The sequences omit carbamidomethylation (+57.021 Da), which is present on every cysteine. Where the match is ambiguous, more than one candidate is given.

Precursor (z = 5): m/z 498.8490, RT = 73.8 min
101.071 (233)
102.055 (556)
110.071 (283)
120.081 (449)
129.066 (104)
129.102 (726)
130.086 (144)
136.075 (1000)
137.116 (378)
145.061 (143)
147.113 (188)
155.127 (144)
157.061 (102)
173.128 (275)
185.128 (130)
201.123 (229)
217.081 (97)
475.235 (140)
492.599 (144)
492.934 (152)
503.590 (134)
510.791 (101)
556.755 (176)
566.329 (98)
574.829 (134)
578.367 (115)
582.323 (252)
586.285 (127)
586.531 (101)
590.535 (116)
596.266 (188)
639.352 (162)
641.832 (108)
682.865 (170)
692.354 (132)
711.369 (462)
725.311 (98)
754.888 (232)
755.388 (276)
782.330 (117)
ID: LSLHEEEGSSGSEQKQGEGFKVK, 90%
Chemical formula: C105H168N30O40
Theoretical neutral mass: 2489.2034 Da
Precursor mass error: +2.1 ppm
Intensity explained: 55%
From protein: Ankyrin-3 (ANK3, Q12955)
Protein's organism: Homo sapiens
Measured neutral mass: 2489.209 Da
What each peak is:
147.113 y1
578.367 y5
510.791 y9++
574.829 y10++
639.352 y11++
682.865 y12++
711.369 y13++
754.888 y14++
503.590 y14+++
201.123 b2
129.102 y1-H2O
130.086 y1-NH3
173.128 a2
101.071 immonium Q
102.055 immonium E
110.071 immonium H
120.081 immonium F
755.388 y14++ M+1

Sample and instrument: Origin (species): Homo sapiens. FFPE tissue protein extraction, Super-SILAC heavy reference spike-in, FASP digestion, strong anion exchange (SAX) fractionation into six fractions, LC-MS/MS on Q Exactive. The sample: material: prostate tissue (FFPE radical prostatectomy); extract: whole cell protein extract, SAX fractionated; method: Super-SILAC spike-in reference, Q Exactive. The proteins were cleaved with trypsin. The data were collected using HCD fragmentation.